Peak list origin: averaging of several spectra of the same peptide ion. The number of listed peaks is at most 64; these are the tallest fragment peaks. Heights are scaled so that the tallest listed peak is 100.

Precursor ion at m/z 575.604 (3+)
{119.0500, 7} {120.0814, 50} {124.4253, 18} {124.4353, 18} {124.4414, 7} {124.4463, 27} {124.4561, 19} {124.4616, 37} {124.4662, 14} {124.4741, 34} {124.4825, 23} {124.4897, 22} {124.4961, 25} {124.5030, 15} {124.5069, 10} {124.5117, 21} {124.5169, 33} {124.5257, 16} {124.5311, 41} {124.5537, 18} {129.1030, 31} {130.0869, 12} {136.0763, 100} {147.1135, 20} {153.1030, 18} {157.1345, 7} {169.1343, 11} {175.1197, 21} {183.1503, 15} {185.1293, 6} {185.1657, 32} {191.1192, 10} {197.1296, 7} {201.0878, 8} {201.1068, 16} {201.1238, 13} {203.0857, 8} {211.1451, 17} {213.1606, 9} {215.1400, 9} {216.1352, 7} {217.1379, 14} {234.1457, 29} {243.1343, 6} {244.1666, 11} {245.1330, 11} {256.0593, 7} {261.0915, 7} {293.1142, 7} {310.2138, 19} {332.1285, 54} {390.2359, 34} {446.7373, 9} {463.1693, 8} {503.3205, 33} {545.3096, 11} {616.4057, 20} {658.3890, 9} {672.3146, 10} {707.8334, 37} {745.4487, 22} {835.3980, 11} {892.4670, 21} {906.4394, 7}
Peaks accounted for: 129.1030 = y1-H2O, 130.0869 = y1-NH3, 136.0763 = imm(Y), 147.1135 = y1, 203.0857 = b2, 216.1352 = y2-H2O, 234.1457 = y2, 390.2359 = y4, 503.3205 = y5, 616.4057 = y6, 745.4487 = y7
Putative peptide: MAKQDY[+79.9663]YEILGVSK (confidence 55%); else MAKQDYY[+79.9663]EILGVSK (confidence 40%)
Same sequence; the site is what is uncertain.
Protein's organism: Escherichia coli

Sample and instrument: The sample material stems from Escherichia coli. These are HCD spectra.